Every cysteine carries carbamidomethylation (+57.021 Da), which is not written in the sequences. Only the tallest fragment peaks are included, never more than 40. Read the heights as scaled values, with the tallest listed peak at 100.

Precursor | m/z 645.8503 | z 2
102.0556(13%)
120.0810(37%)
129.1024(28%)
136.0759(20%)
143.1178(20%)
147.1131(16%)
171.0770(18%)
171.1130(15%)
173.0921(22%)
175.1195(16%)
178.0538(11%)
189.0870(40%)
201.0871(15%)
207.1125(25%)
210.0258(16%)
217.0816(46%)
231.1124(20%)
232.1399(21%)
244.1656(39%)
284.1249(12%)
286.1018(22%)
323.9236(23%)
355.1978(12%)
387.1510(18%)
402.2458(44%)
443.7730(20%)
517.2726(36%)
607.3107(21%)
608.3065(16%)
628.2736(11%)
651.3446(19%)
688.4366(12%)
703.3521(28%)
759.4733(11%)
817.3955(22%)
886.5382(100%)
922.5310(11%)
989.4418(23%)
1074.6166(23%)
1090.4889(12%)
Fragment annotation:
imm E 102.0556
y(1) 175.1195
a(2) 189.0870
b(2) 217.0816
b(3)-H2O 286.1018
b(4)-H2O 387.1510
y(8)^2 443.7730
y(6) 688.4366
y(8) 886.5382
y(10) 1074.6166
Shortlist:
1) SESTPTSLVLTR, 75%
2) something else, 25%
Observed mass: 1289.686 Da

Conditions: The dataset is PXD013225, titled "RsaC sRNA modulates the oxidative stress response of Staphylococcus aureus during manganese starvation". The sample was taken from Staphylococcus aureus. Conditions of this sample: material: cytoplasmic proteins; method: label-free nanoLC-MS/MS. Digestion of the proteins employed trypsin.